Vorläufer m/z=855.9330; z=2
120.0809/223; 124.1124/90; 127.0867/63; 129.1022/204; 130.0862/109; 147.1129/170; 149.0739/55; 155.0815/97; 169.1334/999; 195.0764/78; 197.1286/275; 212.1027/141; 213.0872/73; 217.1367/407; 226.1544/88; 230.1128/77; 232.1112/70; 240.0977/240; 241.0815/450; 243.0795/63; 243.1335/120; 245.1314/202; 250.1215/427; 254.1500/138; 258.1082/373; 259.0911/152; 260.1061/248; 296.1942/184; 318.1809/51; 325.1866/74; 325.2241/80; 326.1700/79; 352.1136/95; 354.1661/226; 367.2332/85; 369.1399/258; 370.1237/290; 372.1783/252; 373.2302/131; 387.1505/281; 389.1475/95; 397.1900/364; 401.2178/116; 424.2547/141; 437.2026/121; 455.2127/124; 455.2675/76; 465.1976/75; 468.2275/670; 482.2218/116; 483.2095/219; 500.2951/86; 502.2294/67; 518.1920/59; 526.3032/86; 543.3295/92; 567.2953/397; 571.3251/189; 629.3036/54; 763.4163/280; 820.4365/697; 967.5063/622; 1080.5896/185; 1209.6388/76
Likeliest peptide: LMQEEIFGPVVAFCK (near certain, 99%)
Mods: none
Monoisotopic mass: 1709.8521 Da
Precursor error: -0.4 ppm
Explained intensity: 54%
Backbone bonds with an ion: 11 of 14
Residues the ladder does not order: L1-M2, Q3-E4, P9-V10
What each peak is: y1 (147.11), y2 (250.12), y3 (397.19), y4 (468.23), y5 (567.30), y7 (763.42), y8 (820.44), y9 (967.51), y10 (1080.59), y11 (1209.64), b2 (245.13), b4 (502.23), y1-H2O (129.10), y1-NH3 (130.09), y2-H2O (232.11), a2 (217.14), int(GPV) (254.15), int(PVV) (296.19), int(IFG) (318.18), int(EEI-H2O) (354.17), int(PVVA) (367.23), int(QEE-H2O) (369.14), int(EEI) (372.18), int(QEE) (387.15), int(MQE) (389.15), int(FGPV) (401.22), int(MQEE) (518.19), immonium F (120.08)

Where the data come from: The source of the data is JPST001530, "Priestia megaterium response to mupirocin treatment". The sample derives from Priestia megaterium NBRC 15308 = ATCC 14581. Recorded for this sample: strain: NBRC 15308 (ATCC 14581). The protease here was trypsin. Instrument: Q Exactive.